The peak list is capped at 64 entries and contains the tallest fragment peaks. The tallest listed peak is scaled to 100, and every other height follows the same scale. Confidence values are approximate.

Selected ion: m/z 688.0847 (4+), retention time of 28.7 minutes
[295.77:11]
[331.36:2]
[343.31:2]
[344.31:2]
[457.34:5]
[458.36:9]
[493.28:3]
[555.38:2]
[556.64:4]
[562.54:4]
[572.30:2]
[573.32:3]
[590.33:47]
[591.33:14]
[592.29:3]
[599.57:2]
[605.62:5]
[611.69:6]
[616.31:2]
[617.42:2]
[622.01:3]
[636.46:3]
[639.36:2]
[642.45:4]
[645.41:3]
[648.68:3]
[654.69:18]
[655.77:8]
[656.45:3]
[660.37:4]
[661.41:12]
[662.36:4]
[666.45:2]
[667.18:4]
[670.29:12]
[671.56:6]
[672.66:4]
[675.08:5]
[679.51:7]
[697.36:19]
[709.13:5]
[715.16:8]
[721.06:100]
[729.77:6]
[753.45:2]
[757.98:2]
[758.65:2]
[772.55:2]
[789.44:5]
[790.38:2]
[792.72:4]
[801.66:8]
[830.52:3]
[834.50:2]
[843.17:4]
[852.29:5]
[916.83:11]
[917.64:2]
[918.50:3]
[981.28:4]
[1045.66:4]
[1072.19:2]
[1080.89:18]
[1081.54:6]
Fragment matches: y5 (493.28), y6 (590.33), y6++ (295.77), y7 (661.41), y8 (789.44), y9 (918.50), b1 (343.31), b3 (617.42), b12++ (757.98), b13++ (801.66), b15++ (916.83), b16+++ (654.69), b18++ (1080.89), b18+++ (721.06), y6-NH3 (573.32), b17+++ or b4-NH3 (697.36), y6 iso1 (591.33), y7 iso1 (662.36), y8 iso1 (790.38)
Sequence: [TMT6plex]-LHHPGVLC[Carbamidomethyl]QADGSTEEQAPGSSSR (confidence 99%)
Molecular formula: C110[13C]4H182N35[15N]O41S; Theoretical neutral mass: 2748.3088 Da; Precursor error: +0.3 ppm; Explained intensity: 61%; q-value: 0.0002; Source protein: Isoform 2 of PIN2/TERF1-interacting telomerase inhibitor 1 (PINX1, Q96BK5-2); Species: Homo sapiens; Residues the ladder does not order: P4-G12, T14-E15, G20-R24

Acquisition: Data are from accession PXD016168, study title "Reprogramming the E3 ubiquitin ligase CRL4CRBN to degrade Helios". The biological material was derived from Homo sapiens. Experimental condition: run type: fraction series; strain: Jurkat; material: cells; health: T-cell acute lymphoblastic leukemia cell line; time: 4 hours; tmt channels: vehicle (DMSO) x3, ALV1 1 µM, ALV2 1 µM; fraction: 23. Enzyme: trypsin. Fragmentation: CID; instrument: Orbitrap Fusion Lumos. Fragments were measured at unit resolution, so match them within 0.5 m/z.